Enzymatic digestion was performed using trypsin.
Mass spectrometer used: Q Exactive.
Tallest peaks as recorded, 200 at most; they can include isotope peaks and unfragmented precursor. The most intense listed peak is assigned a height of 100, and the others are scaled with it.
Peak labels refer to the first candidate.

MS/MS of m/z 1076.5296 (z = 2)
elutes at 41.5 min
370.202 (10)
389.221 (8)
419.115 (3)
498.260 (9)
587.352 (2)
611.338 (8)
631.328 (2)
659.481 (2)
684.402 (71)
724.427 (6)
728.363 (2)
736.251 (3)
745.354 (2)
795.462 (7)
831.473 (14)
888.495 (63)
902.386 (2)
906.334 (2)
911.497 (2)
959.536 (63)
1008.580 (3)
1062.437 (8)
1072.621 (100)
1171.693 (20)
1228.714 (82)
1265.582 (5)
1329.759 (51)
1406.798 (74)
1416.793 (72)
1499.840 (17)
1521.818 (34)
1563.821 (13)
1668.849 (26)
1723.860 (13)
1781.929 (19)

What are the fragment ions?
389.221 (y3 +DVR), 587.352 (y5 +VV), 684.402 (y6 +P), 831.473 (y7 +F), 888.495 (y8 +G), 959.536 (y9 +A), 1072.621 (y10 +L), 1171.693 (y11 +V), 1228.714 (y12 +G), 1329.759 (y13 +T), 1416.793 (y14 +S), 1563.821 (y15 +M[Oxidation]), 1723.860 (y16 +C[Carbamidomethyl]), 736.251 (b6), 906.334 (b8-H2O), 1062.437 (b10-H2O)

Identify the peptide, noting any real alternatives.
GLEEC[Carbamidomethyl]M[Oxidation]STGVLAGFPVVDVR (confidence 0.99)
Likely interfering peptide: GAQLLM[Oxidation]DPSTLNVAIISTYK, charge 2, m/z 1076.08; its peaks: 498.260 (y4), 724.427 (y6), 745.354 (b7), 795.462 (y7), 1008.580 (y9), 1406.798 (y13), 1521.818 (y14), 1668.849 (y15)